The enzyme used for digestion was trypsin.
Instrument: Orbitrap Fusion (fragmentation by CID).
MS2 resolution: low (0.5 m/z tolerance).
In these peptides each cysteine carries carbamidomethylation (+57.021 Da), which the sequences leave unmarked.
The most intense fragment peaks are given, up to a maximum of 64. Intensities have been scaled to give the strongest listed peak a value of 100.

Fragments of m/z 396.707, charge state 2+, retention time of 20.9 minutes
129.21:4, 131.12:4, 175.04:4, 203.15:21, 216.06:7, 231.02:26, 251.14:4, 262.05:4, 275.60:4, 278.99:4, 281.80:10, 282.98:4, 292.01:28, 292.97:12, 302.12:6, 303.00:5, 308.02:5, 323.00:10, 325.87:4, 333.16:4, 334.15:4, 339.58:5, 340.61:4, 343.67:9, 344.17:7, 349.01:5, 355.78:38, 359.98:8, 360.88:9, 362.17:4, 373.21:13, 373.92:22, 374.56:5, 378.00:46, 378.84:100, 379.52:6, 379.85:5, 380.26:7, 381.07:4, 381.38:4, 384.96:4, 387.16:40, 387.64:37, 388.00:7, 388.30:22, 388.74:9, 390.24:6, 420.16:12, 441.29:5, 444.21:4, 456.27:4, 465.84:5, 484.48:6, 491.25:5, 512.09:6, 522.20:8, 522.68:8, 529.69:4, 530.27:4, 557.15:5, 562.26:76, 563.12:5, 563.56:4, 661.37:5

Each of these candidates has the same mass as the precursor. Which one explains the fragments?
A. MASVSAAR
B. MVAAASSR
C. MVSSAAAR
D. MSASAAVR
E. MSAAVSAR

Answer: B, MVAAASSR.

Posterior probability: 99%
Peaks accounted for: y1 at 175.04, y2 at 262.05, y3 at 349.01, y4 at 420.16, y5 at 491.25, y6 at 562.26, y6 2+ at 281.80, y7 at 661.37, b2 at 231.02, b3 at 302.12, b4 at 373.21, b5 at 444.21, a2 at 203.15, precursor-H2O 2+ at 387.64, y6 M+1 at 563.12